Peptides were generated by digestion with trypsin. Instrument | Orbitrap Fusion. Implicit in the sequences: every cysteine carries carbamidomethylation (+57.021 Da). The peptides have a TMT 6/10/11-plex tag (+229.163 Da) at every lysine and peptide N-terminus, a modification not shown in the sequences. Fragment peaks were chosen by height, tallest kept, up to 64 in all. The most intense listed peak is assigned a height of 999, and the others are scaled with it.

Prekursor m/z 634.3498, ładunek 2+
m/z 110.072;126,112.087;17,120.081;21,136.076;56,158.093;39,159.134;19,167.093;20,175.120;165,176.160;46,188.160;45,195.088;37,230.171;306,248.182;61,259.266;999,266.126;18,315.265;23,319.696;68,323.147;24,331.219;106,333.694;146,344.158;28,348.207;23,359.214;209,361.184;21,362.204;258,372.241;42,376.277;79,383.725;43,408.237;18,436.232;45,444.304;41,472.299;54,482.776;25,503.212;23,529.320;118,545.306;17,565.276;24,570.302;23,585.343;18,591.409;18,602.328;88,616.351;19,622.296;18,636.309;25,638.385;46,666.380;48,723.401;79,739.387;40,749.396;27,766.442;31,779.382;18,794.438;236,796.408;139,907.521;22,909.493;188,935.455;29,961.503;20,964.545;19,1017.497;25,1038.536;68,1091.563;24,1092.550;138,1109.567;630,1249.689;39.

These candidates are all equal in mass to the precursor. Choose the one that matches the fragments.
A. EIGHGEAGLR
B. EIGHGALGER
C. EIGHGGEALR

Answer: B
b and y ion matches: 12 for A, 17 for B and 12 for C.

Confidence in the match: high, 99%
Explained peaks: 230.17 (cleaved tag), 362.20 (b5^2), 794.44 (b6), 359.21 (b1), 909.49 (y9), 175.12 (y1), 796.41 (y8), 110.07 (imm. H), 529.32 (b3), 331.22 (a1), 602.33 (y6), 723.40 (b5), 472.30 (b2), 666.38 (b4), 638.39 (a4), 444.30 (a2), 739.39 (y7), 158.09 (y1-NH3), 766.44 (a6), 344.16 (y3-NH3), 482.78 (b8^2), 323.15 (int(GHGA)), 907.52 (b7), 361.18 (y3), 964.55 (b8), 266.13 (int(HGA)), 779.38 (y8-NH3), 112.09 (imm. R-NH3), 545.31 (y5)